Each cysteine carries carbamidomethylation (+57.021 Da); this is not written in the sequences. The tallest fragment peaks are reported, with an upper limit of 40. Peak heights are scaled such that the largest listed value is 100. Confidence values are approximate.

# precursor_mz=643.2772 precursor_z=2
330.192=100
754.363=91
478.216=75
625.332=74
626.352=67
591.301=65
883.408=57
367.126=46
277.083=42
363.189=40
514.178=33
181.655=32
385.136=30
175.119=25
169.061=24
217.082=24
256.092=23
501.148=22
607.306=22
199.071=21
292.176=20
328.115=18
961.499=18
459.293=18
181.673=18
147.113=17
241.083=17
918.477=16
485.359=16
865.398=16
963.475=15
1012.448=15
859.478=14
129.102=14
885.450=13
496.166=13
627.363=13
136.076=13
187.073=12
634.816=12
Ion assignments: 129.10 is y1-H2O, 136.08 is Imm-Y, 147.11 is y1, 169.06 is b2-H2O, 187.07 is b2, 199.07 is internal-SE-H2O, 217.08 is internal-SE, 256.09 is b3-H2O, 363.19 is y3, 385.14 is b4-H2O, 478.22 is y4, 514.18 is b5-H2O, 591.30 is y5, 754.36 is y6, 865.40 is y7-H2O, 883.41 is y7, 1012.45 is y8
Proposed peptide: EGSEEYLDSEK (firm)
PTMs: none | Matched intensity: 47% | Bonds covered: 8 of 10 | Taxon: Mycobacterium tuberculosis | Observed mass: 1284.540 Da

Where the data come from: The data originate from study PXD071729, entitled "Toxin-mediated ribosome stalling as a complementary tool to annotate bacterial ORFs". Sample from Mycobacterium tuberculosis H37Rv. The peptides result from digestion with trypsin. MS/MS acquired on Orbitrap Eclipse.